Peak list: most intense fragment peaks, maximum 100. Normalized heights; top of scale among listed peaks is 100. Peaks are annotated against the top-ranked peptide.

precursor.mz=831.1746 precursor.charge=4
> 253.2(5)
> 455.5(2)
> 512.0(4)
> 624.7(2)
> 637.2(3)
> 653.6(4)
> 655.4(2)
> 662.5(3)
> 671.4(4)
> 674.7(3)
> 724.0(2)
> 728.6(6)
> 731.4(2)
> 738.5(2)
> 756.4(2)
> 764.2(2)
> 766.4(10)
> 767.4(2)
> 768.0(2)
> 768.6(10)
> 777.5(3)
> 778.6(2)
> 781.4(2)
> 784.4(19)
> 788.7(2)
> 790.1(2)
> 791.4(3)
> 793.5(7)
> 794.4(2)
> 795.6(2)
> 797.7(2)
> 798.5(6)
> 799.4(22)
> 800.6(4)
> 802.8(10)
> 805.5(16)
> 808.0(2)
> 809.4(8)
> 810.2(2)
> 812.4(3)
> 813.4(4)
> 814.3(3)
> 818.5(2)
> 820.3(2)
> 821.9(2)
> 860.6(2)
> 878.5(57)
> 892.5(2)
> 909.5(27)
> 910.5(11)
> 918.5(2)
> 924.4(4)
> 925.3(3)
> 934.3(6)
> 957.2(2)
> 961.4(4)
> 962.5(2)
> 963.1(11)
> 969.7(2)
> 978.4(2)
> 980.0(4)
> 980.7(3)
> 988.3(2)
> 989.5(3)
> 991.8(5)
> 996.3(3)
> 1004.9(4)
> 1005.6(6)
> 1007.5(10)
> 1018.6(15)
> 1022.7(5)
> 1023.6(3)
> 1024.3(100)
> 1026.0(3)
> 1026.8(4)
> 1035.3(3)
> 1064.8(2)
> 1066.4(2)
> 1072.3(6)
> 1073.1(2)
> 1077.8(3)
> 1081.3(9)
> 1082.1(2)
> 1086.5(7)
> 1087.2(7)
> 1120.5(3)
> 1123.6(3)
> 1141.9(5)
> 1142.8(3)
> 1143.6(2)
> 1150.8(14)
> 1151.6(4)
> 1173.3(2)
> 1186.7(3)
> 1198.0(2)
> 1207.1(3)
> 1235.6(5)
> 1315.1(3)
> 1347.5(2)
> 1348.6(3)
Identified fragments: 812.4 is y7, 909.5 is y8, 1022.7 is y9, 988.3 is y17 2+, 1024.3 is y27 3+, 253.2 is b2, 791.4 is b7, 1347.5 is b12, 802.8 is b14 2+, 1086.5 is b19 2+, 1207.1 is b21 2+, 805.5 is b21 3+, 799.4 is b21-H2O 3+ or b21-NH3 3+, 1150.8 is y10 or b20 2+, 910.5 is y8 M+1, 1023.6 is y9 M+1
Assignment: DHPSPQEQAEEVKEFDAAYKLPIEKPVIN [confident]
Formula: C149H229N37O49
Share of listed intensity explained: 38%
Bond coverage: 8 of 28
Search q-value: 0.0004
Source protein: Mitochondrial pyruvate carrier (A0A8W8JL13)
Position in protein: 82-110
Protein's organism: Magallana gigas

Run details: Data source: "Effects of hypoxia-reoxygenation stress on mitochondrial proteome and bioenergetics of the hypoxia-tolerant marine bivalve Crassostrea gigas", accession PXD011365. Sample: Magallana gigas. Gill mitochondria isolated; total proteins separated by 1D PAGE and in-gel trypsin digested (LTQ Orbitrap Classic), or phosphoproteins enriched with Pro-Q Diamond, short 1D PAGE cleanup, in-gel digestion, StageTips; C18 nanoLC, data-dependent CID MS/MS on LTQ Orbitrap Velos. Sample details: material: gill mitochondria. Protein cleavage by trypsin. Fragmentation was carried out by CID. Fragments were measured at unit resolution, so match them within 0.5 m/z.